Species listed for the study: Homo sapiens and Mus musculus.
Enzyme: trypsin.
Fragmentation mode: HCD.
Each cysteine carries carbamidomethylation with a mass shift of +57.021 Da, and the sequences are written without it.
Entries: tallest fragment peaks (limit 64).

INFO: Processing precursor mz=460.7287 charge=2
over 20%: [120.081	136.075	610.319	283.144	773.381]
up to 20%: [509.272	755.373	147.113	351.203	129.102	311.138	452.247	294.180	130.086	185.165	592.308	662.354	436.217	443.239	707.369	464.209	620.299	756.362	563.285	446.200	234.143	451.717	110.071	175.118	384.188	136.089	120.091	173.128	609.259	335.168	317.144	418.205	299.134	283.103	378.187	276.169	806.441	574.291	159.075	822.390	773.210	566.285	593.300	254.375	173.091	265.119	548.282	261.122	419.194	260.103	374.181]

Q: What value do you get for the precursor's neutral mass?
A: 919.443 Da, which is the difference m/z − 1.00728 multiplied by 2.

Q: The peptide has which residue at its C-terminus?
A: Lysine, symbol K.

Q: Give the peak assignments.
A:
147.113	y1 +K
294.180	y2 +F
351.203	y3 +G
452.247	y4 +T
509.272	y5 +G
610.319	y6 +T
773.381	y7 +Y
311.138	b2 +FY
129.102	y1-H2O
130.086	y1-NH3
276.169	y2-H2O
592.308	y6-H2O
755.373	y7-H2O
756.362	y7-NH3
378.187	y7-H2O++
283.144	a2
384.188	a3
159.075	internal-TG
265.119	internal-YT
317.144	internal-TGTG
120.081	immonium F
136.075	immonium Y

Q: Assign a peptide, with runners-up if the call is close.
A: FYTGTGFK - 99%

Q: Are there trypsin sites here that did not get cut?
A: None present.

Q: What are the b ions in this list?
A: b2.

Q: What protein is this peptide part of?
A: V-type proton ATPase 116 kDa subunit a 1 (Atp6v0a1, Q9Z1G4, Mus musculus), residues 816 to 823.